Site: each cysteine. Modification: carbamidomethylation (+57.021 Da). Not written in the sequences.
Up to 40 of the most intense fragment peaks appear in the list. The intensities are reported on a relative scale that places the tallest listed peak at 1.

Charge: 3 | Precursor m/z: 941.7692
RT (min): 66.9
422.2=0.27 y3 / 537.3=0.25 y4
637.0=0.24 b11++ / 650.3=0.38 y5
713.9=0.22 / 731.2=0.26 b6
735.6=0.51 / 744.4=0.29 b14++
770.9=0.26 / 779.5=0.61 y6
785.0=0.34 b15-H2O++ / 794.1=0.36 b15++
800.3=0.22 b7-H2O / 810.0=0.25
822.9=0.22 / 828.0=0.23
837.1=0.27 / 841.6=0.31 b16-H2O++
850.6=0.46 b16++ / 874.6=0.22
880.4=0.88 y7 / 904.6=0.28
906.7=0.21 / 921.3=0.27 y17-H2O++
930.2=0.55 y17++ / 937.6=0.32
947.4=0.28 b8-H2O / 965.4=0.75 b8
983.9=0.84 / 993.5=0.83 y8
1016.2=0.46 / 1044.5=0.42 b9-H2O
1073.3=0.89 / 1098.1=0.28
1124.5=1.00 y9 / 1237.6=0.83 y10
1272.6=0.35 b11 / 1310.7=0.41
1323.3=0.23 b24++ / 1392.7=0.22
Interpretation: MCSSHQSFPPIGTGVLMLTELDSRC
Reliability: firm, 99%
Not ruled out: none found
Modifications: only the fixed ones
Molecular formula: C118H191N33O39S4
Calculated monoisotopic mass: 2822.2860 Da
Explained intensity: 63%
Bonds covered: 13 of 24
From protein: Transporter (LOC110076706, A0ABM5GEB2)
Position in protein: 583-607
Species: Pogona vitticeps
Residues whose order the peaks leave open: M1-Q6, S7-F8, P9-I11, G12-G14, S23-R24

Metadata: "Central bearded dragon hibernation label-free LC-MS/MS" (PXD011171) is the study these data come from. Organism of origin: Pogona vitticeps. The peptides come from proteins digested with trypsin. Note that the instrument was Orbitrap Fusion Lumos. The fragment scans are low resolution (about ±0.5 m/z).